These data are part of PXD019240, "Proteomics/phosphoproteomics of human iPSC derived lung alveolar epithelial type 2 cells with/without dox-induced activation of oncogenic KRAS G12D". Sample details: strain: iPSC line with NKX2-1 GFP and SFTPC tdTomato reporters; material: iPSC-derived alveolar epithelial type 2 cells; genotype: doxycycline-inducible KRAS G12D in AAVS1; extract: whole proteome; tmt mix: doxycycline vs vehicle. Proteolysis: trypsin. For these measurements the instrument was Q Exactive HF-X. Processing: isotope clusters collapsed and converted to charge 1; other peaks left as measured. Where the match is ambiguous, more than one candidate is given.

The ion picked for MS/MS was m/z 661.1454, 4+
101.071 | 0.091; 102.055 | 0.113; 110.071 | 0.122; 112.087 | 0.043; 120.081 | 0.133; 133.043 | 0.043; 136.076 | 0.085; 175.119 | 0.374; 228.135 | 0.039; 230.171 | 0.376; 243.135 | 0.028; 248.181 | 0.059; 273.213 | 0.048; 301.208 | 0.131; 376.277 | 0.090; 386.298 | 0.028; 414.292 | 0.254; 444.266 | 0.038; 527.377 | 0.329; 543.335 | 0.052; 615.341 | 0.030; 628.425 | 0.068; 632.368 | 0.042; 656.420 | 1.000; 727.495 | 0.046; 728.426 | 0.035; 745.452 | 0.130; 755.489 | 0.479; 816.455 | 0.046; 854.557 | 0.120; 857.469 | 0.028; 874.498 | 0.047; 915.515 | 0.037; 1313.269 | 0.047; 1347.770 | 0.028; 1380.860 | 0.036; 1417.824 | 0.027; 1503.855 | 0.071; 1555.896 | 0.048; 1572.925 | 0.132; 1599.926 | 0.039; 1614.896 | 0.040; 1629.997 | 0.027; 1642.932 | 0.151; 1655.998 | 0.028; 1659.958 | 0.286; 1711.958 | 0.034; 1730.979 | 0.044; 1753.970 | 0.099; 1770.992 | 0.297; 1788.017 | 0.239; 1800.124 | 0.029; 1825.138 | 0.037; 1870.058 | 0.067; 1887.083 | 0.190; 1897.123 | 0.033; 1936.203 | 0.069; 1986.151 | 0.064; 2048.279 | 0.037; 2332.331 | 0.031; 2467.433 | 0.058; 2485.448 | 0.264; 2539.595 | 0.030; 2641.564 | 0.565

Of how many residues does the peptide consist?
It contains 20 residues.

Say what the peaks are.
175.119 (y1 +R); 632.368 (y5); 745.452 (y6 +L); 874.498 (y7 +E); 1572.925 (y12); 1659.958 (y13 +S); 1788.017 (y14 +Q); 1887.083 (y15 +V); 1986.151 (y16 +V); 301.208 (b1 +[TMT6plex]-A); 414.292 (b2 +L); 527.377 (b3 +L); 656.420 (b4 +E); 755.489 (b5 +V); 854.557 (b6 +V); 1897.123 (b14); 2467.433 (b19); 615.341 (y5-NH3); 728.426 (y6-NH3); 857.469 (y7-NH3); 1555.896 (y12-NH3); 1642.932 (y13-NH3); 1770.992 (y14-NH3); 1870.058 (y15-NH3); 273.213 (a1); 386.298 (a2); 628.425 (a4); 727.495 (a5); 2641.564 (precursor); 228.135 (internal VQ); 243.135 (internal LE); 101.071 (Imm-Q); 102.055 (Imm-E); 112.087 (Imm-R-NH3); 230.171 (cleaved tag)

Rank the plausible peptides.
[TMT6plex]-ALLEVVQSGGK[TMT6plex]NIELAVMRR
Estimated probability: 99%

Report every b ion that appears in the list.
b1, b2, b3, b4, b5, b6, b14 and b19.

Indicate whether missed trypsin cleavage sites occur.
Yes, 2; the enzyme did not cut after K11 and R19.

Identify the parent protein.
Proteasome subunit alpha type-7 (PSMA7, O14818), residues 194 to 213.